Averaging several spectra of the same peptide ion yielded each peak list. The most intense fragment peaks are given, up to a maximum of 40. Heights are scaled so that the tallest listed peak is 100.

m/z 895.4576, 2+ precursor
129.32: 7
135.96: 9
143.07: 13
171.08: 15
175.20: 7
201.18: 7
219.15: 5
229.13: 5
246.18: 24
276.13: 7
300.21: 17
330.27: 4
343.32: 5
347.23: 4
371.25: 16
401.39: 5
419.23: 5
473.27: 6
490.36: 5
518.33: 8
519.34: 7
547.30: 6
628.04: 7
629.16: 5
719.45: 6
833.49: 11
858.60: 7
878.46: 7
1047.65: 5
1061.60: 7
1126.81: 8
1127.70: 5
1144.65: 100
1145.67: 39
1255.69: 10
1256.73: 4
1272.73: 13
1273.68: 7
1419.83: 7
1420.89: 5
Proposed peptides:
1. AVEAFQPTLNSLSADAR (very strong, 99%)
PTMs: none; Chemical formula: C77H124N22O27; Matched intensity: 75%; Bonds covered: 11 of 16
Peak identities: 175.20 (y1), 246.18 (y2), 519.34 (y5), 719.45 (y7), 833.49 (y8), 1047.65 (y10), 1144.65 (y11), 1272.73 (y12), 1419.83 (y13), 171.08 (b2), 300.21 (b3), 371.25 (b4), 518.33 (b5), 229.13 (y2-17), 1255.69 (y12-17), 628.04 (y12-18^2+), 143.07 (a2), 490.36 (a5), 1145.67 (y11 isotope), 1256.73 (y12-17 isotope), 1273.68 (y12 isotope), 1420.89 (y13 isotope)

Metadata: The analysed material came from Zea mays. Ion dissociation was performed by HCD. Fragment masses are of low resolution, good to about 0.5 m/z.